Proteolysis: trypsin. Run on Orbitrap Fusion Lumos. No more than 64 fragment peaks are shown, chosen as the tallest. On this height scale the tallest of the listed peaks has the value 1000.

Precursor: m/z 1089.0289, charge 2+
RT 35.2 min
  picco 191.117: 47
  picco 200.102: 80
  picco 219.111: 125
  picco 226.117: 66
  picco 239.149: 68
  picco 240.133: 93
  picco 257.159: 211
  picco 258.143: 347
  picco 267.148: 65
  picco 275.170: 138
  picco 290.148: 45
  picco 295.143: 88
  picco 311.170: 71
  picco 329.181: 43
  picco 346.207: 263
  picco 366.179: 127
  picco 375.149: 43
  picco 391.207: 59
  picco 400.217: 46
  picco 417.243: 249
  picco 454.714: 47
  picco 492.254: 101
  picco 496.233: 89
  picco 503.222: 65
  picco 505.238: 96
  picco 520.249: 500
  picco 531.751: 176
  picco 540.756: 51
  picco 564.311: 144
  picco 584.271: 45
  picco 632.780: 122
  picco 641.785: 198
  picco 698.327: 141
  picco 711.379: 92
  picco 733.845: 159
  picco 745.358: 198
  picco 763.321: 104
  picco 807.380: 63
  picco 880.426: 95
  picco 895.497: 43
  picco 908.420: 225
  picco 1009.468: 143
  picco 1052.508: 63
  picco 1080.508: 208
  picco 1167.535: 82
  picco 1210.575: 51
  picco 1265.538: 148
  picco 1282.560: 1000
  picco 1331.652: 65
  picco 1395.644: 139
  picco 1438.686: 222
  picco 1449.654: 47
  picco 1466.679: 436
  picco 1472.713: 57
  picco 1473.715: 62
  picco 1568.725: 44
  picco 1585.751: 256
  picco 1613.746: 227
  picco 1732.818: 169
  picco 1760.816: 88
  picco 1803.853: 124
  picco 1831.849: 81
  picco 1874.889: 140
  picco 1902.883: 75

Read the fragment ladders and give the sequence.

For precursor m/z 1089.0289 and charge 2+: neutral mass 2176.043 Da.

y ions: C-terminus first, starting mass water plus a proton (19.018):
y2 275.170: +256.152 = a gap consistent with K + Q
y3 346.207: +71.037 = A
y4 417.243: +71.036 = A
y5 564.311: +147.068 = F
y6 711.379: +147.068 = F
y8 895.497: +184.118 = a gap consistent with A + L/I
From the last y ion to the intact peptide (MH+): 1281.55 = an unassigned stretch

We read the b series from the N-terminus, starting from a proton (1.007):
b? 391.207: +390.200 = an unassigned stretch
b? 520.249: +129.042 = E
b? 745.358: +225.109 = a gap consistent with P + Q
b? 908.420: +163.062 = Y
b? 1009.468: +101.048 = T
b? 1080.508: +71.040 = A
b? 1167.535: +87.027 = S
b? 1282.560: +115.025 = D
b? 1395.644: +113.084 = L/I
b? 1466.679: +71.035 = A
b? 1613.746: +147.067 = F
b? 1760.816: +147.070 = F
b? 1831.849: +71.033 = A
b? 1902.883: +71.034 = A
Difference between MH+ less water and the last b ion: 256.16 = a gap consistent with K + Q

Partial sequence: <gap 390.200>E<gap 225.109>YTASDLAFFAA<gap 256.152>. L = Leu or Ile.

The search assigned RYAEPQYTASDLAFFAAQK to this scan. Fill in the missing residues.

RYA accounts for the 390.200 gap (calc. 390.202).
PQ accounts for the 225.109 gap (calc. 225.111).
QK accounts for the 256.152 gap (calc. 256.154).
Whole peptide: calculated 2176.059 Da, measured 2176.043.

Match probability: 0.99
Peak labels: int. AF-CO 191.117; int. AQ 200.102; int. AF 219.111; int. PQ 226.117; y2-H2O 257.159; y2-NH3 258.143; int. FF-CO 267.148; y2 275.170; int. FAA 290.148; int. FF 295.143; y3-NH3 329.181; y3 346.207; int. AFF 366.179; int. TASD 375.149; b3 391.207; y4-NH3 400.217; y4 417.243; a4 492.254; b4-NH3 503.222; b4 520.249; b9-H2O^2 531.751; b9^2 540.756; y5 564.311; b10^2 584.271; b11-H2O^2 632.780; b11^2 641.785; b12^2 698.327; y6 711.379; b13^2 733.845; b6 745.358; b14^2 807.380; a7 880.426; y8 895.497; b7 908.420; b8 1009.468; a9 1052.508; b9 1080.508; b10 1167.535; b11-NH3 1265.538; b11 1282.560; b12 1395.644; a13 1438.686; b13-NH3 1449.654; b13 1466.679; a14 1585.751; b14 1613.746; a15 1732.818; b15 1760.816; a16 1803.853; b16 1831.849; a17 1874.889; b17 1902.883